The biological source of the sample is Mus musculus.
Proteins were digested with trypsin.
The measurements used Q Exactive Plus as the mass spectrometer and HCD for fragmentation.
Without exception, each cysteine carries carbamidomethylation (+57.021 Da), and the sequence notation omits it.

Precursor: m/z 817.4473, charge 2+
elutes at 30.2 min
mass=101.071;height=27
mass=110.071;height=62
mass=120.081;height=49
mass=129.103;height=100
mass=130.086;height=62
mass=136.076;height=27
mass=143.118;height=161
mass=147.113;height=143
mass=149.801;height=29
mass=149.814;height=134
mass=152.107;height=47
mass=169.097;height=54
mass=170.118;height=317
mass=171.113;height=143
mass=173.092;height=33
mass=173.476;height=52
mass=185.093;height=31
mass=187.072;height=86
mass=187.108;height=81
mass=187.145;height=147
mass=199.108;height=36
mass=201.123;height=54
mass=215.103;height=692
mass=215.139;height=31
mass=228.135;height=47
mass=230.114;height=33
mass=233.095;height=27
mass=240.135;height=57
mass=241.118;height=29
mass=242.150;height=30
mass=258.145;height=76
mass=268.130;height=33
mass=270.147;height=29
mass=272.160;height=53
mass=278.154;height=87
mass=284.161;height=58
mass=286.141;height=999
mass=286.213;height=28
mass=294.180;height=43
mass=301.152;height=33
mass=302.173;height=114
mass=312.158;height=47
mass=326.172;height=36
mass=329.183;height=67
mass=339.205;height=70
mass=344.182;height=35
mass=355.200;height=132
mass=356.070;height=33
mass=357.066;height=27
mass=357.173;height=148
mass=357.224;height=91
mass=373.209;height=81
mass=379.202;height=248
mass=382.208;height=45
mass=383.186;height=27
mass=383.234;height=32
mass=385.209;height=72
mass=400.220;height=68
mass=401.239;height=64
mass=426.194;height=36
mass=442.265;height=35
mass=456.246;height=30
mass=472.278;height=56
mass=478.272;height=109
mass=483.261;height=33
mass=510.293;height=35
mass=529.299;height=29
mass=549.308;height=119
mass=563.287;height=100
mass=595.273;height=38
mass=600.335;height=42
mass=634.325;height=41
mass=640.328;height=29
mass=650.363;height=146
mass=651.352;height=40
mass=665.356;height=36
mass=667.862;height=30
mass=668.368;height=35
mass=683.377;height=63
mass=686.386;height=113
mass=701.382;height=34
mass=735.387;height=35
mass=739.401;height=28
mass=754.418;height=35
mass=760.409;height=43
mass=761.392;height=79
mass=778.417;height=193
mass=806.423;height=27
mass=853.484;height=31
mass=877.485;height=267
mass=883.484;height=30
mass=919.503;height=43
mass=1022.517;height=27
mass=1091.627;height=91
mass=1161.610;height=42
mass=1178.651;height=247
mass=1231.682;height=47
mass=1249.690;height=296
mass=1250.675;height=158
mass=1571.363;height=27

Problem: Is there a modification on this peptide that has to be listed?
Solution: The answer is yes: hydroxyisobutyrylation on K7.

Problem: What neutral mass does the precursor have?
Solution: The value is 1632.880 Da, the product of (m/z − 1.00728) and 2.

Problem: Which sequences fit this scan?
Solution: VDAVASK(hib)VQTAVTMK, probability 0.90

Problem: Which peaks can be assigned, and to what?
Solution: 147.113 = y1, 278.154 = y2, 379.202 = y3, 478.272 = y4, 549.308 = y5, 650.363 = y6, 778.417 = y7, 877.485 = y8, 1091.627 = y9, 1178.651 = y10, 1249.690 = y11, 215.103 = b2, 286.141 = b3, 385.209 = b4, 456.246 = b5, 129.103 = y1-H2O, 130.086 = y1-NH3, 760.409 = y7-H2O, 761.392 = y7-NH3, 1231.682 = y11-H2O, 268.130 = b3-H2O, 739.401 = b7-H2O, 735.387 = b14-H2O^2+, 187.108 = a2, 258.145 = a3, 143.118 = internal AV-CO, 171.113 = internal AV, 173.092 = internal TA, 187.072 = internal DA, 201.123 = internal VT, 228.135 = internal VQ, 230.114 = internal QT, 233.095 = internal TM, 242.150 = internal AVA, 272.160 = internal TAV, 284.161 = internal SK(hib)-H2O, 301.152 = internal QTA, 302.173 = internal SK(hib), 329.183 = internal VQT, 355.200 = internal ASK(hib)-H2O, 373.209 = internal ASK(hib), 400.220 = internal VQTA, 401.239 = internal SK(hib)V, 442.265 = internal K(hib)VQ, 472.278 = internal VASK(hib), 529.299 = internal SK(hib)VQ, 101.071 = Imm-Q

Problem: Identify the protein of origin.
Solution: Charged multivesicular body protein 1a (Chmp1a, Q921W0), residues 69 to 83.

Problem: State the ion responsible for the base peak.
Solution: The ion at m/z 286.141 is b3, corresponding to the first 3 residues (VDA), charge 1+.